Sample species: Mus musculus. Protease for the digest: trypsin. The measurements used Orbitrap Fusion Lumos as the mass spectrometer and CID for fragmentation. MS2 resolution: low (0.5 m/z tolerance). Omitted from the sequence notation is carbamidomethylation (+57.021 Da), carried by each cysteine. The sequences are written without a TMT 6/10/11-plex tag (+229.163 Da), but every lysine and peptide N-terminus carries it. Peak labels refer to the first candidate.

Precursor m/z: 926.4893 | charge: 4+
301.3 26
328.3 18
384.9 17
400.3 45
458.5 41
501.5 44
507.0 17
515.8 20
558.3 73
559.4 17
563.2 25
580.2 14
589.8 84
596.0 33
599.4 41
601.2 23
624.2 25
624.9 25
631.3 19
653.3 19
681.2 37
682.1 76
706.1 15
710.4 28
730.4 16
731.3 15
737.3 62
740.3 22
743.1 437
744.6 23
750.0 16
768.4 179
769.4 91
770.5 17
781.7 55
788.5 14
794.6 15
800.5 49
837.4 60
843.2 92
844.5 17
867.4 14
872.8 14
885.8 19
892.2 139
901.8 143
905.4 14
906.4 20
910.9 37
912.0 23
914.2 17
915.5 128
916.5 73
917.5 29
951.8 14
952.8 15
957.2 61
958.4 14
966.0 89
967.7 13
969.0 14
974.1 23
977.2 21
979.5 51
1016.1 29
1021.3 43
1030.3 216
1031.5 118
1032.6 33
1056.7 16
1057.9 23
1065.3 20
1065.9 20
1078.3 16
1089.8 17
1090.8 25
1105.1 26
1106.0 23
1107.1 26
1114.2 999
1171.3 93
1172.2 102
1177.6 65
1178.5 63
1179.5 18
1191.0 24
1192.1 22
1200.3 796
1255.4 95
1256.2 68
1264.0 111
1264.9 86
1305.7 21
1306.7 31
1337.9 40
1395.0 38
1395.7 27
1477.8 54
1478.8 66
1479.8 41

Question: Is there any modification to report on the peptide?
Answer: Modifications to report: none.

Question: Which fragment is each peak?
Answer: {"901.8": "y17 2+", "966.0": "y18 2+ +Q", "1065.3": "y20 2+ +AQ", "743.1": "y21 3+ +P", "1171.3": "y22 2+ +D", "1264.0": "y24 2+ +QG", "843.2": "y24 3+", "301.3": "b1 +A", "400.3": "b2 +V", "768.4": "b6", "915.5": "b7 +F", "1030.3": "b8 +D", "1177.6": "b9 +F", "1477.8": "b12 +QGD", "1172.2": "b21 2+", "892.2": "y25 3+ or y17-H2O 2+", "769.4": "b6 M+1", "916.5": "b7 M+1", "1031.5": "b8 M+1"}

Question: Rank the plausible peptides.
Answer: AVTGPLFDFQGDPAQQGGTLILGPGNNIHFVHR
Reliability: confident

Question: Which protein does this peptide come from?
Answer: Peroxiredoxin-like 2C (Prxl2c, Q9D1A0), residues 161 to 193.